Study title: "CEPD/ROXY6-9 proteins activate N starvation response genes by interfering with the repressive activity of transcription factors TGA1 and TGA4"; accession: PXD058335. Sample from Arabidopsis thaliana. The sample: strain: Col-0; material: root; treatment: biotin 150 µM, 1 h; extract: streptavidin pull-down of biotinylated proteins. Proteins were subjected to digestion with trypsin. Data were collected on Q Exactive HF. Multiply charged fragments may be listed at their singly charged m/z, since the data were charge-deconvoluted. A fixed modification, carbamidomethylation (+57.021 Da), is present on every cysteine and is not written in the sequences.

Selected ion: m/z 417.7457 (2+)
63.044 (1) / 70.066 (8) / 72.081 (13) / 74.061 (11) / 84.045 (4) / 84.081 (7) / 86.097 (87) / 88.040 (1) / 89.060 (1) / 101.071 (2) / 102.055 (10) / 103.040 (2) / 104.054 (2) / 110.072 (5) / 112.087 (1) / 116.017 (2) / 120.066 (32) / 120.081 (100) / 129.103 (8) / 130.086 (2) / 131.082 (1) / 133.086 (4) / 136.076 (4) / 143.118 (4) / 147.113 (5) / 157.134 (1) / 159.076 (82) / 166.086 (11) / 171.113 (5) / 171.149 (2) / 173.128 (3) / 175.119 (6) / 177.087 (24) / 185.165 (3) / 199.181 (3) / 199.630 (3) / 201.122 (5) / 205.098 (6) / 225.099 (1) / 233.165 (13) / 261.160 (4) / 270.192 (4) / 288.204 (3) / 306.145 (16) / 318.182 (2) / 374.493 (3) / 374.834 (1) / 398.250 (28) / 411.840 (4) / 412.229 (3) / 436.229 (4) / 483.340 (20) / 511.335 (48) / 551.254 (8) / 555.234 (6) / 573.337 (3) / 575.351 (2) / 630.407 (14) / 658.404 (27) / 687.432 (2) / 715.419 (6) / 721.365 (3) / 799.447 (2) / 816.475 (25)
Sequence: RLQLFGT, high, 98%
Chemical formula: C38H63N11O10; Calculated mass: 833.4759 Da; Precursor mass error: +1.1 ppm; Matched intensity: 75%; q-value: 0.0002; Observed mass: 833.477 Da; Order taken from the database: R1-L2
Explained peaks: immonium T (74.061), immonium Q-NH3 (84.045), immonium L/I (86.097), immonium Q (101.071), y1-H2O (102.055), immonium R-NH3 (112.087), y1 (120.066), immonium F (120.081), y2-H2O (159.076), y2 (177.087), internal FG (205.098), internal LF-CO (233.165), internal LF (261.160), b2 (270.192), y3-H2O (306.145), internal LFG (318.182), b3 (398.250), a4 (483.340), b4 (511.335), a5 (630.407), b5 (658.404), a6 (687.432), b6 (715.419)